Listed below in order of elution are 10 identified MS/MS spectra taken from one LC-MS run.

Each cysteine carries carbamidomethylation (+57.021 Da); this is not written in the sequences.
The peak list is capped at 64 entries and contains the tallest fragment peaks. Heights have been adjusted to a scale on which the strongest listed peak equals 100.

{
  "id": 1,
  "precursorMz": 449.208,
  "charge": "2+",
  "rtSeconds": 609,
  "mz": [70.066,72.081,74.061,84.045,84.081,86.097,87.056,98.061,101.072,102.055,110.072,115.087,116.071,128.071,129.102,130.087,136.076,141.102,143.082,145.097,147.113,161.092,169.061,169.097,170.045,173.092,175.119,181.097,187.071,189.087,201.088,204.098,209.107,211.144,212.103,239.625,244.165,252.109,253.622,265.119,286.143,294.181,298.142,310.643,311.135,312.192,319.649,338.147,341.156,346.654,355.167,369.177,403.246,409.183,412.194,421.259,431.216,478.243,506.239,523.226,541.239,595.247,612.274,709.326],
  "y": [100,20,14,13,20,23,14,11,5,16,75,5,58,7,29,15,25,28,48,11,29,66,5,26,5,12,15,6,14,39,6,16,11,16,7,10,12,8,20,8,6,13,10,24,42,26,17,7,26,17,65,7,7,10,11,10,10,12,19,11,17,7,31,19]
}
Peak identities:
immonium P: 70.066
immonium T: 74.061
immonium E-H2O: 84.045
immonium N: 87.056
immonium E: 102.055
immonium H: 110.072
int(PA-CO): 141.102
a2: 161.092
int(PA): 169.097
int(AE-CO): 173.092
y2-NH3: 187.071
b2: 189.087
int(AE): 201.088
y2: 204.098
int(HN): 252.109
b3: 286.143
int(PAE): 298.142
int(EAH): 338.147
y3: 341.156
y7-NH3++: 346.654
y7++: 355.167
int(PAEA): 369.177
int(AEAH): 409.183
y4: 412.194
int(PAEAH): 506.239
y5-H2O: 523.226
y5: 541.239
y6-NH3: 595.247
y6: 612.274
y7: 709.326
ID: STPAEAHNA (confidence 0.99)
Monoisotopic mass: 896.3988 Da
Intensity explained: 55%
Organism: Caenorhabditis elegans

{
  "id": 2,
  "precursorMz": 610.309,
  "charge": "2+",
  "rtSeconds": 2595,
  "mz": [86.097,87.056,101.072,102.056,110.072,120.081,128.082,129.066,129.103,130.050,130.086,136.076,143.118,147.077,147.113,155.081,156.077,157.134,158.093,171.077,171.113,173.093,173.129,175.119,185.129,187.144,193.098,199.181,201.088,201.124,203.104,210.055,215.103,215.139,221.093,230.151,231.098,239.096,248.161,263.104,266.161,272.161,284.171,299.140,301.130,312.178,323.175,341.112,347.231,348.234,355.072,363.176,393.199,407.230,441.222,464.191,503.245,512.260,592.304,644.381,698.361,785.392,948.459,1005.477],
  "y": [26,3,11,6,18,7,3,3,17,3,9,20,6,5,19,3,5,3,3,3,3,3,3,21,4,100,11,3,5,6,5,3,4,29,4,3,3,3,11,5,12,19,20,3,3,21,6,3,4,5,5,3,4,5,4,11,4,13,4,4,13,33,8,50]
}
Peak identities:
immonium L/I: 86.097
immonium E: 102.056
immonium H: 110.072
immonium Y: 136.076
int(LG-CO): 143.118
y1-NH3: 158.093
int(LG): 171.113
int(AE-CO): 173.093
y1: 175.119
a2: 187.144
int(GY-CO): 193.098
int(AE): 201.088
b2: 215.139
int(GY): 221.093
b3: 272.161
y2: 312.178
y7++: 393.199
y3: 441.222
y9++: 503.245
y4: 512.260
y6: 698.361
y7: 785.392
y8: 948.459
y9: 1005.477
ID: TLGYSSVAEHR (confidence 0.99)
Monoisotopic mass: 1218.5993 Da
Intensity explained: 64%
Organism: Caenorhabditis elegans

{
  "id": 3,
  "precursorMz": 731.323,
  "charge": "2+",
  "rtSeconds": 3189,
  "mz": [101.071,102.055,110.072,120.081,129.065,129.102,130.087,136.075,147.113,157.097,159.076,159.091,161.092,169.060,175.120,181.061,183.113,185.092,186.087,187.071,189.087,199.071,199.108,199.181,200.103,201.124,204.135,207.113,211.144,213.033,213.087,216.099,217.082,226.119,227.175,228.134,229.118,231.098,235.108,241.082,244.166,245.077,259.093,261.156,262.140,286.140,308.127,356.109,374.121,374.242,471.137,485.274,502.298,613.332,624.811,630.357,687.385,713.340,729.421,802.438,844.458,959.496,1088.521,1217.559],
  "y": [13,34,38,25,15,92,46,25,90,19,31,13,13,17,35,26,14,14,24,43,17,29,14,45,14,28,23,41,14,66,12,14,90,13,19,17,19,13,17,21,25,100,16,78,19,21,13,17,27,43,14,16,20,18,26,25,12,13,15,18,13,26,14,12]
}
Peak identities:
immonium Q: 101.071
immonium E: 102.055
y1-H2O: 129.102
y1-NH3: 130.087
y1: 147.113
y2: 204.135
a2: 217.082
int(LGG): 228.134
b2: 245.077
y3: 261.156
b3-H2O: 356.109
b3: 374.121
y4: 374.242
y5-NH3: 485.274
y5: 502.298
y6-NH3: 613.332
y6: 630.357
y7: 729.421
y8: 844.458
y10: 1088.521
y11: 1217.559
ID: DEEEDDVQQLGGK (confidence 0.99)
Monoisotopic mass: 1460.6267 Da
Intensity explained: 46%
Organism: Caenorhabditis elegans

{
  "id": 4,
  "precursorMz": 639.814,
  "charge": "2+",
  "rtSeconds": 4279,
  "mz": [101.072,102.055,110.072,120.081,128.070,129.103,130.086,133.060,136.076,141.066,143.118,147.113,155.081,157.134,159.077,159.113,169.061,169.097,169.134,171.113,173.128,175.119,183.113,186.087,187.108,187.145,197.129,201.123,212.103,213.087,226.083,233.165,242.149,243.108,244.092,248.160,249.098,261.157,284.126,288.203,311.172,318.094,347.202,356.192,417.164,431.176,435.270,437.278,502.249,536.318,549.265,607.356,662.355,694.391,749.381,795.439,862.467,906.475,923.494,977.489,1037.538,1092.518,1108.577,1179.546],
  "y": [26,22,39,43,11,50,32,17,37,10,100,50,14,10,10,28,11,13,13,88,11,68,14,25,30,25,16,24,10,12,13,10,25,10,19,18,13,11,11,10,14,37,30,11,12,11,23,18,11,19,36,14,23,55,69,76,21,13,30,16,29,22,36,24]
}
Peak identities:
a2: 159.113
b2-H2O: 169.097
y1: 175.119
b2: 187.108
b3-H2O: 284.126
int(SDD): 318.094
y3: 347.202
b4: 417.164
int(SDDL): 431.176
y5: 549.265
y6: 662.355
y7: 749.381
y8: 862.467
y9: 977.489
y10: 1092.518
y11: 1179.546
ID: VSDDLSISDATR (confidence 0.99)
Monoisotopic mass: 1277.6099 Da
Intensity explained: 27%
Organism: Caenorhabditis elegans

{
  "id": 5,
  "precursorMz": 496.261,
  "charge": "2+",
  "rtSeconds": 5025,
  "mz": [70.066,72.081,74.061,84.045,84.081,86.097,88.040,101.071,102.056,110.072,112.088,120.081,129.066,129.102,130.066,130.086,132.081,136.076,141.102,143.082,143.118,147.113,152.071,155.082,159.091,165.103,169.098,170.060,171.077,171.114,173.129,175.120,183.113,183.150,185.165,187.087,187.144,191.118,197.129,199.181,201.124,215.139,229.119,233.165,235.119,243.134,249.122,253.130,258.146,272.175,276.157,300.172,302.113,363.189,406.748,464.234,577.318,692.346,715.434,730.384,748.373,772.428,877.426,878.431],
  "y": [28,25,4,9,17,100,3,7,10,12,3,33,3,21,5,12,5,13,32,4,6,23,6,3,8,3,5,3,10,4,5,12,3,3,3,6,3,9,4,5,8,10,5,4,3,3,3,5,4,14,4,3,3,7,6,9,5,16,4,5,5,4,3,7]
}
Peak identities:
immonium T: 74.061
immonium E-H2O: 84.045
immonium K-NH3: 84.081
immonium L/I: 86.097
immonium D: 88.040
immonium E: 102.056
y1-H2O: 129.102
y1-NH3: 130.086
y1: 147.113
immonium W: 159.091
y2-H2O: 258.146
a2: 272.175
y2: 276.157
b2: 300.172
y3: 363.189
y4: 464.234
y5: 577.318
y6: 692.346
y7: 878.431
ID: LWDITSEK (confidence 0.99)
Monoisotopic mass: 990.5022 Da
Intensity explained: 45%
Organism: Caenorhabditis elegans

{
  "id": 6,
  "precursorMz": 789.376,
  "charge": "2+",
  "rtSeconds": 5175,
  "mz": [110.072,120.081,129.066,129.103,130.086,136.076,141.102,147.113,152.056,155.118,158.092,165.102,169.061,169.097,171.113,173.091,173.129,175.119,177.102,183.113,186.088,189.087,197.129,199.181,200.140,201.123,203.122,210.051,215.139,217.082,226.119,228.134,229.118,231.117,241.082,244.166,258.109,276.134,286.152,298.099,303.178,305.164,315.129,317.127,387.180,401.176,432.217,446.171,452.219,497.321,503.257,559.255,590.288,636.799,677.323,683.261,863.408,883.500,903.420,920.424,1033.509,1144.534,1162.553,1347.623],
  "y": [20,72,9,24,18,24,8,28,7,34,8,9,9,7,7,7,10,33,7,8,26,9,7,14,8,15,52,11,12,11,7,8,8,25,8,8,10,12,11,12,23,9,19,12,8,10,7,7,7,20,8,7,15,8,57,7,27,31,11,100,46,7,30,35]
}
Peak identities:
y1-NH3: 158.092
int(LG): 171.113
y1: 175.119
int(GQ): 186.088
a2: 203.122
b2: 231.117
int(QE): 258.109
y2-NH3: 286.152
y2: 303.178
int(GQE): 315.129
int(MGQ): 317.127
y3: 432.217
int(MGQE): 446.171
y4: 503.257
y5: 590.288
y11-H2O++: 636.799
y6: 677.323
y7: 863.408
y8: 920.424
y9: 1033.509
y10-H2O: 1144.534
y10: 1162.553
y12: 1347.623
ID: VMGQELGWSSAEQR (confidence 0.99)
Monoisotopic mass: 1576.7304 Da
Intensity explained: 51%
Organism: Caenorhabditis elegans

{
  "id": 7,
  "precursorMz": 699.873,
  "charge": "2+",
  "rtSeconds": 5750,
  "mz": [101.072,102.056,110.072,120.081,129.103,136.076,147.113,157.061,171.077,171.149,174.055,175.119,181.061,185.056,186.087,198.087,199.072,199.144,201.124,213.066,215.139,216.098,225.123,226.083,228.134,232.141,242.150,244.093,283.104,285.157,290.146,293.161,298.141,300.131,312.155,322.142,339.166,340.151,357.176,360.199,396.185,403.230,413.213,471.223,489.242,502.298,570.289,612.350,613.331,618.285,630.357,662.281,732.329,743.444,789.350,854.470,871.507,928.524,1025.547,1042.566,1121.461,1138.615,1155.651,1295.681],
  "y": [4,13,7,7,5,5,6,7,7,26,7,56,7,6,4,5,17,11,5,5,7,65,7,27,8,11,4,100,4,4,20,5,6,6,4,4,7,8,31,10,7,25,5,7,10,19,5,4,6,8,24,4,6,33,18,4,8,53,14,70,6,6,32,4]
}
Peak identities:
immonium Q: 101.072
immonium E: 102.056
y1: 175.119
int(GQ): 186.087
a2: 216.098
b2-H2O: 226.083
int(LN): 228.134
int(QL): 242.150
b2: 244.093
int(LNG): 285.157
y2: 290.146
int(NGQ): 300.131
b3-H2O: 339.166
b3-NH3: 340.151
b3: 357.176
y3: 403.230
int(LNGQ): 413.213
b4: 471.223
y4: 502.298
y5-H2O: 612.350
y5-NH3: 613.331
y5: 630.357
y6: 743.444
y7-NH3: 854.470
y7: 871.507
y8: 928.524
y9-NH3: 1025.547
y9: 1042.566
y10-NH3: 1138.615
y10: 1155.651
ID: NELNGQLQVLDR (confidence 0.99)
Monoisotopic mass: 1397.7263 Da
Intensity explained: 72%
Organism: Caenorhabditis elegans

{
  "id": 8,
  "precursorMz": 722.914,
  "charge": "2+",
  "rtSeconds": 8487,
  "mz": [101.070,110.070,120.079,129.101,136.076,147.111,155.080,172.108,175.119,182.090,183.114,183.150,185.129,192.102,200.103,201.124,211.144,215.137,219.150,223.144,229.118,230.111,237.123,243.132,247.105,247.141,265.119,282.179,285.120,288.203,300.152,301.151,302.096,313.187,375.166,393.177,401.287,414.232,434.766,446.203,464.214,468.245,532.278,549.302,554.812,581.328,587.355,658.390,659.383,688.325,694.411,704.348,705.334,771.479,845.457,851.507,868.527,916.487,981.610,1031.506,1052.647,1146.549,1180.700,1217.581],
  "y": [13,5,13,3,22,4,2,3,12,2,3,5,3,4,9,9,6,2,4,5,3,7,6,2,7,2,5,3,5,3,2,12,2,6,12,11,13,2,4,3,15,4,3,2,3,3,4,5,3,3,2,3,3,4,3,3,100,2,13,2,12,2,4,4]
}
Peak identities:
immonium Q: 101.070
immonium Y: 136.076
int(QA-CO): 172.108
y1: 175.119
int(LP-CO): 183.150
int(AL): 185.129
int(QA): 200.103
int(LP): 211.144
a2: 237.123
b2-H2O: 247.105
b2: 265.119
y2: 288.203
int(TQA): 301.151
int(QAL): 313.187
b3-H2O: 375.166
b3: 393.177
y3: 401.287
y8++: 434.766
b4-H2O: 446.203
b4: 464.214
int(PLAAD): 468.245
int(PLAADL): 581.328
y5: 587.355
y6: 658.390
y7: 771.479
y8-NH3: 851.507
y8: 868.527
y9: 981.610
y10: 1052.647
y11: 1180.700
ID: YTQALPLAADLIR (confidence 0.99)
Monoisotopic mass: 1443.8086 Da
Intensity explained: 73%
Organism: Caenorhabditis elegans
Another precursor seems to contribute: EVADDAWEELLR/2 at m/z 723.35, with b2 229.118, y6 845.457, y7 916.487, y9 1146.549, y10 1217.581

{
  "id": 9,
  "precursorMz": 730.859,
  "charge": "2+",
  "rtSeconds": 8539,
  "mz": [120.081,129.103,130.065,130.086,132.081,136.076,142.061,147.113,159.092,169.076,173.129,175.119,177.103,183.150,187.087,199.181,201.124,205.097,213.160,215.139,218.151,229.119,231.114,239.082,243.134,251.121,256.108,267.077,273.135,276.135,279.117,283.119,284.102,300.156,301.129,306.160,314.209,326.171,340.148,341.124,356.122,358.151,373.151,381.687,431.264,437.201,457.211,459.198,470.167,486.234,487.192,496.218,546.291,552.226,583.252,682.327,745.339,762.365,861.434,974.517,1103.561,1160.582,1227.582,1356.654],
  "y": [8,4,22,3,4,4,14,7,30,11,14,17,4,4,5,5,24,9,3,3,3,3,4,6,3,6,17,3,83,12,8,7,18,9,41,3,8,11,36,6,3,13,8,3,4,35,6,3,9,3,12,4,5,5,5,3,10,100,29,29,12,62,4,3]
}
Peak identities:
immonium W: 159.092
y1: 175.119
int(ID-CO): 201.124
int(LV): 213.160
int(EL-CO): 215.139
int(ID): 229.119
int(EL): 243.134
a2: 273.135
b2-H2O: 283.119
b2-NH3: 284.102
int(GEL): 300.156
b2: 301.129
y2: 306.160
int(PID): 326.171
b3-NH3: 341.124
b3: 358.151
int(WGE): 373.151
y6++: 381.687
y3: 437.201
int(PIDM): 457.211
a4: 459.198
b4-NH3: 470.167
int(WGEL): 486.234
b4: 487.192
y4: 552.226
b5-NH3: 583.252
b6-NH3: 682.327
y6-NH3: 745.339
y6: 762.365
y7: 861.434
y8: 974.517
y9: 1103.561
y10: 1160.582
ID: NWGELVPIDMMR (confidence 0.99)
Monoisotopic mass: 1459.6952 Da
Intensity explained: 71%
Organism: Caenorhabditis elegans

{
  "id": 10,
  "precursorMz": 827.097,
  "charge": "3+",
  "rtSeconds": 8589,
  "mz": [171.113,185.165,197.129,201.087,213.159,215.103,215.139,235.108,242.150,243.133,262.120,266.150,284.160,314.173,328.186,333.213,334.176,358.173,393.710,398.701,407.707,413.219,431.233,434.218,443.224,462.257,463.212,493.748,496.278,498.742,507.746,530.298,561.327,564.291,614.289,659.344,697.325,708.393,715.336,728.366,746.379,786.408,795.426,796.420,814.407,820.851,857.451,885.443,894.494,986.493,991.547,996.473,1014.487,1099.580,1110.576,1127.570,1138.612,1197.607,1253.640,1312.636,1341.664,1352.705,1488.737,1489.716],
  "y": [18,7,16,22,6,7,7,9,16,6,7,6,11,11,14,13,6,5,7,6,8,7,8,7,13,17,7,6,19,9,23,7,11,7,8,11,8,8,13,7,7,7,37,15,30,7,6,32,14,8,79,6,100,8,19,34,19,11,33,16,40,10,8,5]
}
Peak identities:
int(VA): 171.113
int(LV-CO): 185.165
int(PV): 197.129
b2: 201.087
int(LV): 213.159
int(VD): 215.103
int(EL-CO): 215.139
b4-NH3++: 235.108
int(EL): 243.133
int(PVS-H2O): 266.150
int(PVS): 284.160
int(AEL): 314.173
int(LVD): 328.186
y3: 333.213
int(VSF): 334.176
b6++: 358.173
b7-H2O++: 398.701
b7++: 407.707
b8-H2O++: 434.218
b8++: 443.224
y4: 462.257
y9++: 496.278
b9-H2O++: 498.742
b9++: 507.746
int(PVSFV): 530.298
y5: 561.327
b10++: 564.291
b5: 614.289
int(PVSFVE): 659.344
b6-H2O: 697.325
y6: 708.393
b6: 715.336
a7: 786.408
y7: 795.426
b7: 814.407
a8: 857.451
b8: 885.443
y8: 894.494
a9: 986.493
y9: 991.547
b9-H2O: 996.473
b9: 1014.487
a10: 1099.580
b10: 1127.570
y10: 1138.612
y11: 1253.640
b12: 1341.664
y12: 1352.705
b13: 1488.737
ID: EAREQTVAELVDFPVSFVESVK (confidence 0.99)
Monoisotopic mass: 2478.2642 Da
Intensity explained: 85%
Organism: Caenorhabditis elegans

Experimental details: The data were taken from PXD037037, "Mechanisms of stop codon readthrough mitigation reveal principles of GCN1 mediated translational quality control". Species listed for the study: Caenorhabditis elegans and Homo sapiens. Proteins were cut into peptides with trypsin. MS2 spectra: HCD, acquired on Q Exactive HF.